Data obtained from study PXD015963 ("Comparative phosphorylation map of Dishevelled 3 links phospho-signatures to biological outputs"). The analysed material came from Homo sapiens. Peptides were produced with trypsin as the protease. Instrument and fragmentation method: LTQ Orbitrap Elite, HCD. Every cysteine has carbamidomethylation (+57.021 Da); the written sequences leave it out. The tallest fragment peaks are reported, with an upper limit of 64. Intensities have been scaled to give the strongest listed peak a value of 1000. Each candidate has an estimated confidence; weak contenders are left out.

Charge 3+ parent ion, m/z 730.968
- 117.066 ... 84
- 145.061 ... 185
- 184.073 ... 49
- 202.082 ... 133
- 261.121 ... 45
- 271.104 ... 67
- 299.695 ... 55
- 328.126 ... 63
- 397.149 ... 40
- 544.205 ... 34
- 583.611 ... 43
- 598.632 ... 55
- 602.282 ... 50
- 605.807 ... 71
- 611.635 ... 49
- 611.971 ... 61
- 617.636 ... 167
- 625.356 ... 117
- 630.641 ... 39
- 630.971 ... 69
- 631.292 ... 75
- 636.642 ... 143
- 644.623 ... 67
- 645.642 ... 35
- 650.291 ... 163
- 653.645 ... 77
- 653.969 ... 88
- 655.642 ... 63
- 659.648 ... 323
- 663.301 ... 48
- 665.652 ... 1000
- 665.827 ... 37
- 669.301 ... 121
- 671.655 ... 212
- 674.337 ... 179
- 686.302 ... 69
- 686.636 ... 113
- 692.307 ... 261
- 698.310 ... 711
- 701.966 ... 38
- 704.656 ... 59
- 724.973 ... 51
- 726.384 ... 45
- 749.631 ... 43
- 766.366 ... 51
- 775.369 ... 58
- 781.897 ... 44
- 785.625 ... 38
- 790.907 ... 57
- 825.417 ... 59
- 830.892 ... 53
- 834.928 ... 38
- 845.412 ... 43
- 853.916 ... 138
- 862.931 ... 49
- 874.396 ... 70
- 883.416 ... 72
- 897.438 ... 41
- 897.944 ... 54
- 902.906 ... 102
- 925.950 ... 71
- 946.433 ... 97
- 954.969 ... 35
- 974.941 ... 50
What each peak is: 117.066 (a2+), 145.061 (b2+), 184.073 (b3-H2O+), 202.082 (b3+), 271.104 (b4-H2O+), 299.695 (y5++), 328.126 (b5-H2O+), 544.205 (b7-H3PO4+), 605.807 (y10++), 665.827 (y11-NH3++), 674.337 (y11++), 698.310 (precursor-H3PO4+++), 724.973 (precursor-H2O+++), 726.384 (y13-H3PO4++), 766.366 (y13-H2O++), 775.369 (y13++), 790.907 (y14-H3PO4++), 830.892 (y14-H2O++), 874.396 (y15-H3PO4++), 902.906 (y16-H3PO4++), 946.433 (y17-H3PO4++), 974.941 (y18-H3PO4++)
Leading candidate: SGGSGS[Phospho]ESDHTTRSS[Phospho]LRGPR (long shot, 20%) / SGGSGS[Phospho]ESDHTTRS[Phospho]SLRGPR (long shot, 15%) / SGGSGS[Phospho]ESDHT[Phospho]TRSSLRGPR (long shot, 10%) / SGGSGS[Phospho]ESDHTT[Phospho]RSSLRGPR (long shot, 10%) / something unlisted (toss-up, 45%)
Neutral mass: 2189.882 Da